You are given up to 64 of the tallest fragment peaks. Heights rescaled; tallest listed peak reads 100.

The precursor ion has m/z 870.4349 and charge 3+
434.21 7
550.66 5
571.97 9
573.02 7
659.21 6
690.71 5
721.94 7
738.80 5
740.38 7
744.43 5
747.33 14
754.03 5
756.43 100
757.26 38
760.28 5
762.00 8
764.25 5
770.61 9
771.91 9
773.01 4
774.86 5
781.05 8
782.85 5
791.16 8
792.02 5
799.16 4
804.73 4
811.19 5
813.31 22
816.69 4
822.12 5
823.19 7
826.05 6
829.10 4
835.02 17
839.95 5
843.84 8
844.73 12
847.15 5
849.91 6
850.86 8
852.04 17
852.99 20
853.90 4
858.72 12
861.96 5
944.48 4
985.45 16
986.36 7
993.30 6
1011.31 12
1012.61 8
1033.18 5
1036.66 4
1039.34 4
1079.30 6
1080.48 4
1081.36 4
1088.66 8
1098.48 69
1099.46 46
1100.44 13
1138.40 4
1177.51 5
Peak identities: 791.16: y(6), 1011.31: y(8) +GY, 813.31: y(14)(2+), 985.45: b(8), 1088.66: b(19)(2+), 659.21: y(5)-NH3, 993.30: y(8)-H2O, 1177.51: b(10)-H2O, 747.33: b(13)-H2O(2+) or y(13)-H2O(2+), 756.43: b(13)(2+) or y(13)(2+), 1098.48: b(9) or y(9), 792.02: y(6) isotope, 986.36: b(8) isotope
Suggested sequence: QILPQEYIIPQSTSGYDEIVC(cam)R [90%]
Mods: carbamidomethylation on C21; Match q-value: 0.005; Protein: Uncharacterized protein (A0A220K8N2); Position in protein: 306-327; Observed mass: 2608.283 Da; Order taken from the database: Q1-I8, I9-S14, G15-Y16, D17-I19, V20-R22

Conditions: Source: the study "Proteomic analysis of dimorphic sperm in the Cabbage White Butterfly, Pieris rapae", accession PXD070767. The biological source of the sample is Pieris rapae rapae. Sample conditions: health: wild-caught adult male. The protease used was trypsin. Spectra were acquired by CID fragmentation; the instrument was Orbitrap Fusion Lumos. The fragment scans are low resolution (about ±0.5 m/z).